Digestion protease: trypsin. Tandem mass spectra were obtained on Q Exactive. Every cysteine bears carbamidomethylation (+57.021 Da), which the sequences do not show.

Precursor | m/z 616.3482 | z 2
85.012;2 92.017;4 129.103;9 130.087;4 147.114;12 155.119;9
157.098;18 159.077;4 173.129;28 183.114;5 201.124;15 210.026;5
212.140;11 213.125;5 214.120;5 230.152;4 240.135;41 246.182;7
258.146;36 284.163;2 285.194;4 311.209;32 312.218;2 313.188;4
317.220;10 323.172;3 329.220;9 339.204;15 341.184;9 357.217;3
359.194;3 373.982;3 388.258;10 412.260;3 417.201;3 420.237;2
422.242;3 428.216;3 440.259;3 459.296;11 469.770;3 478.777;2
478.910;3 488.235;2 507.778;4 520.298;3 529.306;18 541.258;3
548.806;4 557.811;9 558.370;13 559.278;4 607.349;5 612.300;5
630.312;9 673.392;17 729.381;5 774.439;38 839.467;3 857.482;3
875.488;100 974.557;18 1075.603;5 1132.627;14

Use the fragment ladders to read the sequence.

The precursor at m/z 616.3482, charge 2+, has a neutral mass of 1230.682 Da.

Beginning at water plus a proton (19.018), read the y ions from the C-terminus:
y1 147.114: +128.096 = K
y2 246.182: +99.068 = V
y3 317.220: +71.038 = A
y4 388.258: +71.038 = A
y5 459.296: +71.038 = A
y6 558.370: +99.074 = V
y7 673.392: +115.022 = D
y8 774.439: +101.047 = T
y9 875.488: +101.049 = T
y10 974.557: +99.069 = V
y11 1075.603: +101.046 = T
y12 1132.627: +57.024 = G
From the final y ion to the whole peptide (MH+): 99.06 = V

b series from the N-terminal end, starting value H+ (1.007):
b? 157.098: +156.091 = a mass that would fit R, or G + V
b? 258.146: +101.048 = T
b? 357.217: +99.071 = V

Peptide: VGTVTTDVAAAVK | calculated mass: 1230.682 Da.

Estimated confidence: 0.99
Peak labels: a2 = 129.103, y1-NH3 = 130.087, y1 = 147.114, b2 = 157.098, internal-GT = 159.077, internal-TV-CO = 173.129, internal-TV-H2O = 183.114, internal-TV = 201.124, internal-AAA = 214.120, a3 = 230.152, b3-H2O = 240.135, y2 = 246.182, b3 = 258.146, internal-VAAA = 313.188, y3 = 317.220, a4 = 329.220, b4-H2O = 339.204, b4 = 357.217, internal-GTVT = 359.194, y4 = 388.258, internal-VTTD = 417.201, y5 = 459.296, y10-H2O^2+ = 478.777, y11-H2O^2+ = 529.306, y12-H2O^2+ = 557.811, y6 = 558.370, precursor-H2O^2+ = 607.349, y7 = 673.392, y8 = 774.439, y9-H2O = 857.482, y9 = 875.488, y10 = 974.557, y11 = 1075.603, y12 = 1132.627